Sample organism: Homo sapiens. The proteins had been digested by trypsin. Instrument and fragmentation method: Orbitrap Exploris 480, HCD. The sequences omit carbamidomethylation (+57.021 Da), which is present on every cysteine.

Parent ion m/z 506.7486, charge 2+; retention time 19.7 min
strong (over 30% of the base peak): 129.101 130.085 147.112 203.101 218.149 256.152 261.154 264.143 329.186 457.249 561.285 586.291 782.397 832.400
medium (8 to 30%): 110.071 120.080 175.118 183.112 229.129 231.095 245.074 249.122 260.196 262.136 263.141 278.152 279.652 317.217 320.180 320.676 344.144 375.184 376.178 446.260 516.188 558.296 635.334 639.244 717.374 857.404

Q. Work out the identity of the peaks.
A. Imm-F (120.080); y1-H2O (129.101); y1-NH3 (130.085); y1 (147.112); a2 (203.101); b2 (231.095); y2 (261.154); internal SSTV (375.184); y6 (635.334); y7 (782.397)

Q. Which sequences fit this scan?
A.
#1 TEFSSTVNK (almost certain)
Probably mixed in: RKGDEVDGVDEVAK, 3+, precursor 506.26. Ions: y2 (218.149); y3 (317.217); y4 (446.260); b4 (457.249); y5 (561.285); b5 (586.291); y7 (717.374); y8 (832.400); b8 (857.404)